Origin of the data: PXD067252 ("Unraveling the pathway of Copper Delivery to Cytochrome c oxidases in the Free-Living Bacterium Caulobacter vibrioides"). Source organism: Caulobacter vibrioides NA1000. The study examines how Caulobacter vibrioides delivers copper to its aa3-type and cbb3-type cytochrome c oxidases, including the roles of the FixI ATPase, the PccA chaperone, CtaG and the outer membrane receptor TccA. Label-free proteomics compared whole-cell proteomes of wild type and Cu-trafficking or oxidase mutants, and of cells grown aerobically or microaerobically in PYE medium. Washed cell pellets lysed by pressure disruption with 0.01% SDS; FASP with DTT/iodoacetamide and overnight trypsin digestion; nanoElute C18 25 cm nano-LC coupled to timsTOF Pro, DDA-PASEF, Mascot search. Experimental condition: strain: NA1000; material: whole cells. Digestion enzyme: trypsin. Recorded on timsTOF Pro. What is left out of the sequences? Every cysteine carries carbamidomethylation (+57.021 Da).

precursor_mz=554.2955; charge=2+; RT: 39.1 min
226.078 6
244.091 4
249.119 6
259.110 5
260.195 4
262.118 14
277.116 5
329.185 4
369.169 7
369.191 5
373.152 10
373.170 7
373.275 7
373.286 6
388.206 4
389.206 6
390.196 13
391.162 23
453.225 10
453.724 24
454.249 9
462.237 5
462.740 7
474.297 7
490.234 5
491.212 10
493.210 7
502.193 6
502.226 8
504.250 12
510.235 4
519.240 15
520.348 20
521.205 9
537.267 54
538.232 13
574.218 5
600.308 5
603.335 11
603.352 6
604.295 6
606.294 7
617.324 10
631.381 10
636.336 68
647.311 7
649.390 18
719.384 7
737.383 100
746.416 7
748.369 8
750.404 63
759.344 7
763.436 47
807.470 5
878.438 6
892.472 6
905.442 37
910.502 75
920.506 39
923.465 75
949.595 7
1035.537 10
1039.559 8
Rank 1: AIWTVFNEK [high]
PTMs: none
Monoisotopic mass: 1106.5760 Da
Bond coverage: 5 of 8
Protein match: Exopolyphosphatase (ppx1, A0A0H3C928)
Residues: 30-38
Protein's organism: Caulobacter vibrioides
Assigned peaks:
226.078 6 unassigned
244.091 4 unassigned
249.119 6 unassigned
259.110 5 unassigned
260.195 4 unassigned
262.118 14 int FN
277.116 5 unassigned
329.185 4 unassigned
369.169 7 unassigned
369.191 5 y6 2+
373.152 10 int FNE-H2O
373.170 7 y3-NH3
373.275 7 unassigned
373.286 6 unassigned
388.206 4 unassigned
389.206 6 unassigned
390.196 13 y3
391.162 23 int FNE
453.225 10 y7-H2O 2+
453.724 24 y7-NH3 2+
454.249 9 b4-H2O
462.237 5 y7 2+
462.740 7 unassigned
474.297 7 unassigned
490.234 5 unassigned
491.212 10 unassigned
493.210 7 unassigned
502.193 6 unassigned
502.226 8 unassigned
504.250 12 unassigned
510.235 4 unassigned
519.240 15 unassigned
520.348 20 unassigned
521.205 9 unassigned
537.267 54 y4
538.232 13 unassigned
574.218 5 unassigned
600.308 5 unassigned
603.335 11 unassigned
603.352 6 unassigned
604.295 6 unassigned
606.294 7 unassigned
617.324 10 unassigned
631.381 10 unassigned
636.336 68 y5
647.311 7 unassigned
649.390 18 unassigned
719.384 7 y6-H2O
737.383 100 y6
746.416 7 unassigned
748.369 8 unassigned
750.404 63 unassigned
759.344 7 unassigned
763.436 47 unassigned
807.470 5 unassigned
878.438 6 unassigned
892.472 6 unassigned
905.442 37 y7-H2O
910.502 75 unassigned
920.506 39 unassigned
923.465 75 y7
949.595 7 unassigned
1035.537 10 unassigned
1039.559 8 unassigned
Likely interfering peptide: ADGLFEVDLK (2+), giving b3 244.091, y2 260.195, y5 603.335, y6 750.404, y8 920.506, y9 1035.537